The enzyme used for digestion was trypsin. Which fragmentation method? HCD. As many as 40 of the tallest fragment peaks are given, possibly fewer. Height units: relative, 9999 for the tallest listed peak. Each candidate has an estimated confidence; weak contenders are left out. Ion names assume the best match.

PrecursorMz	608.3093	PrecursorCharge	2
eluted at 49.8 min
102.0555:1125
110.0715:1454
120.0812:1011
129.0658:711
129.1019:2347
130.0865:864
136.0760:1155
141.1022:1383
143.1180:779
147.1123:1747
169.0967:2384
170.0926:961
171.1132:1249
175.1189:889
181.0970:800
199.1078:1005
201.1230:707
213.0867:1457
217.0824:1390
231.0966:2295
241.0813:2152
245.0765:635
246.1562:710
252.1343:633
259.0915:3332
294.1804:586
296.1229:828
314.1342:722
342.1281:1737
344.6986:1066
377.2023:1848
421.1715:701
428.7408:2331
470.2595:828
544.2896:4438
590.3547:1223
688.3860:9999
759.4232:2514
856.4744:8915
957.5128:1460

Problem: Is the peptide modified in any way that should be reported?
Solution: No modifications to list.

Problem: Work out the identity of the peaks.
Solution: 147.1123 y1 +K | 377.2023 y3 +TE | 688.3860 y6 +PTI | 344.6986 y6 2+ | 759.4232 y7 +A | 856.4744 y8 +P | 428.7408 y8 2+ | 259.0915 b2 +EE | 129.1019 y1-H2O | 130.0865 y1-NH3 | 470.2595 y9-H2O 2+ | 241.0813 b2-H2O | 342.1281 b3-H2O | 102.0555 a1 | 231.0966 a2 | 141.1022 int. PA-CO | 169.0967 int. PA | 171.1132 int. TP-CO | 181.0970 int. TP-H2O | 199.1078 int. TP

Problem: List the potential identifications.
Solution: EETPAPTITEK
Estimated probability: 99%

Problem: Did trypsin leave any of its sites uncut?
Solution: It has none.